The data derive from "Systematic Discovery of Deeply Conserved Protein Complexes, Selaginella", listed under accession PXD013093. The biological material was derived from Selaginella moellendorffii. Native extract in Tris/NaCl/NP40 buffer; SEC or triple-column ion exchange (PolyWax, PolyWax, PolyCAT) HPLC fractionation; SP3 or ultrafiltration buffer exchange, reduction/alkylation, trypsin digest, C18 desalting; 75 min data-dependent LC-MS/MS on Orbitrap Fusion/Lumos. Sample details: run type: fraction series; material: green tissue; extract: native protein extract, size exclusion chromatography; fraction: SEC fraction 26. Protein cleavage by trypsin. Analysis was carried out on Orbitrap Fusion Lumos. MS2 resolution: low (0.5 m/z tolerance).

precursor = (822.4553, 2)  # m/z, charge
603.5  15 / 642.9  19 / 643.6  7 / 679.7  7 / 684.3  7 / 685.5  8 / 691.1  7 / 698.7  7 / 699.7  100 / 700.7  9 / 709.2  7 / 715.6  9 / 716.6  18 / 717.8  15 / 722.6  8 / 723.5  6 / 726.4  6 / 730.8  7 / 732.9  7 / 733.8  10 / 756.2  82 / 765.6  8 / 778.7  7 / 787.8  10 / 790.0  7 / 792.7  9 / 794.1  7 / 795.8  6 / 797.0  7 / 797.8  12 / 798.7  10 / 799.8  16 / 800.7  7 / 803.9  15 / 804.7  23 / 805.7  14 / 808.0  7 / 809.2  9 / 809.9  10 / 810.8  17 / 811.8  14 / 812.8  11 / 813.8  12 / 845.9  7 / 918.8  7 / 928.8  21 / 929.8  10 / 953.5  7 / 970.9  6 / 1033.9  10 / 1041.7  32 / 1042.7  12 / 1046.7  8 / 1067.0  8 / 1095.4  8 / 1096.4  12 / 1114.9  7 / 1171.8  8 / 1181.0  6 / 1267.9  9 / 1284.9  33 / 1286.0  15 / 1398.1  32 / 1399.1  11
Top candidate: FGGIDILVNNAGLLLD
Match probability: 90%
Formula: C75H122N18O23 | Error: +1.8 ppm | Explained intensity: 26% | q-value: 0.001 | Precursor neutral mass: 1642.896 Da
Ions assigned: b13 at 1284.9, y10 at 1041.7, b14 at 1398.1, y9 at 928.8, b7 at 716.6, b6 at 603.5, b13 13C at 1286.0, p-H2O^2+ at 813.8, y10 13C at 1042.7, b14 13C at 1399.1, y7 at 715.6, b13-NH3 at 1267.9, b12 at 1171.8